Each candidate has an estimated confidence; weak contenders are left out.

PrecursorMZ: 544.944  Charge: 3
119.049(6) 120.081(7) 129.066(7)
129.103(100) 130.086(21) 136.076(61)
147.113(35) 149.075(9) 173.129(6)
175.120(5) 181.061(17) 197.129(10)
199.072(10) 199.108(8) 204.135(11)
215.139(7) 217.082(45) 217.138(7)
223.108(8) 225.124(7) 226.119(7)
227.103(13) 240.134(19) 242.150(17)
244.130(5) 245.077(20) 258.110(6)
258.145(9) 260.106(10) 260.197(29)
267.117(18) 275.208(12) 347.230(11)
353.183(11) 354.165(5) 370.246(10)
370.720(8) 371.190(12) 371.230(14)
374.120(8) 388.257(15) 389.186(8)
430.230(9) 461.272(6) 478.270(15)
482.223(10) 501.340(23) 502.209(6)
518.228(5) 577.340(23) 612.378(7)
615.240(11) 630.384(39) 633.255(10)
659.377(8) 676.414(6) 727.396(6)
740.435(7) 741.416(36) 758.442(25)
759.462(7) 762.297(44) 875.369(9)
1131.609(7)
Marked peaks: y1 +K = 147.113; y2 +L = 260.197; y3 +Q = 388.257; y4 +I = 501.340; y5 +E = 630.384; y6 +Q = 758.442; y9 +MEI = 1131.609; b2 +DE = 245.077; b3 +E = 374.120; b5 +KM = 633.255; b6 +E = 762.297; y1-H2O = 129.103; y1-NH3 = 130.086; y3-H2O = 370.246; y3-NH3 = 371.230; y5-H2O = 612.378; y6-H2O = 740.435; y6-NH3 = 741.416; y6-H2O++ = 370.720; b5-H2O = 615.240; a2 = 217.082; int. EK-H2O = 240.134; int. IQ = 242.150; int. QE = 258.110; int. EK = 258.145; int. EIQ-H2O = 353.183; int. EIQ = 371.190; int. EKM = 389.186; int. EEKM = 518.228
Proposed sequence: DEEKMEIQEIQLK - tentative or DEEKMELQEIQLK - tentative
I/L variants: identical fragment masses.
Measured neutral mass: 1631.810 Da

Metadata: This sample is of Homo sapiens origin. Recorded for this sample: material: saphenous vein tissue; clinical group: normal saphenous vein; extract: 4 M guanidine hydrochloride extract. Cleaved with trypsin. Fragmentation used: HCD.